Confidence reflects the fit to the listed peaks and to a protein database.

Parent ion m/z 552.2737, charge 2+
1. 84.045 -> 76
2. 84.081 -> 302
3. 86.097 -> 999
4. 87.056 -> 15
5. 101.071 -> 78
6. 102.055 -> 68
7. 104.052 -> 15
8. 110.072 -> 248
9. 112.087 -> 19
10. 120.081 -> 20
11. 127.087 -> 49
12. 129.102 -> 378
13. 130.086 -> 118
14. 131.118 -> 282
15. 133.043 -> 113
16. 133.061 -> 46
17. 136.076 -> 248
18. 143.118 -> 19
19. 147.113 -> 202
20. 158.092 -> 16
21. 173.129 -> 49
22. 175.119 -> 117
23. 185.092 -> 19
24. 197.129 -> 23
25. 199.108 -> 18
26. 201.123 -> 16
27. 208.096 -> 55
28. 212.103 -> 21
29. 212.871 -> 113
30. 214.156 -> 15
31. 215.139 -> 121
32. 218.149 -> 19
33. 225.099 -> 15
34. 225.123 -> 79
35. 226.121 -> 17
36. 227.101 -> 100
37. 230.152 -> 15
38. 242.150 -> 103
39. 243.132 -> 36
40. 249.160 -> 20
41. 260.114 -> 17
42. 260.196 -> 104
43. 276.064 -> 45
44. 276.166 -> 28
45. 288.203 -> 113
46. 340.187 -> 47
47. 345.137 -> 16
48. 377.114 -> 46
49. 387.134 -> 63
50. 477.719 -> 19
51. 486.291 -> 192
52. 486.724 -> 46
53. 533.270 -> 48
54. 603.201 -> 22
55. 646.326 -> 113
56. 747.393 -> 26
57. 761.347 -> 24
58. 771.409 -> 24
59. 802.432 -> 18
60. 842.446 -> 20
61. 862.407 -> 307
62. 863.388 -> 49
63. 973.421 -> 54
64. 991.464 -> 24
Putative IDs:
- LQTDC[Carbamidomethyl]PEIK, probability 99%
Calculated monoisotopic mass: 1102.5329 Da; Share of listed intensity explained: 67%; Cleavages seen: 6 of 8; Measured neutral mass: 1102.533 Da; Order not shown by the fragments: L1-Q2, P6-E7
Peak identities: y1 147.113, y2 260.196, y4 486.291, y5 646.326, y6 761.347, y7 862.407, b2 242.150, y1-H2O 129.102, y1-NH3 130.086, y8-NH3 973.421, y8-H2O^2 486.724, b2-NH3 225.123, a2 214.156, internal-PE-CO 199.108, internal-EI-CO 215.139, internal-PE 227.101, internal-EI 243.132, internal-DC[Carbamidomethyl] 276.064, internal-PEI 340.187, internal-TDC[Carbamidomethyl] 377.114, internal-C[Carbamidomethyl]PE 387.134, imm E-H2O 84.045, imm K-NH3 84.081, imm L/I 86.097, imm Q 101.071, imm E 102.055, imm C(cam) 133.043

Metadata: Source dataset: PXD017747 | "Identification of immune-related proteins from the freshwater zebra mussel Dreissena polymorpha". The sample was prepared from Dreissena polymorpha. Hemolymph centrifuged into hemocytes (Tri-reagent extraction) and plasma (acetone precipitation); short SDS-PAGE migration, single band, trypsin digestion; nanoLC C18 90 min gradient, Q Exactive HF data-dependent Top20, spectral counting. Enzyme: trypsin. MS/MS acquired on Q Exactive HF.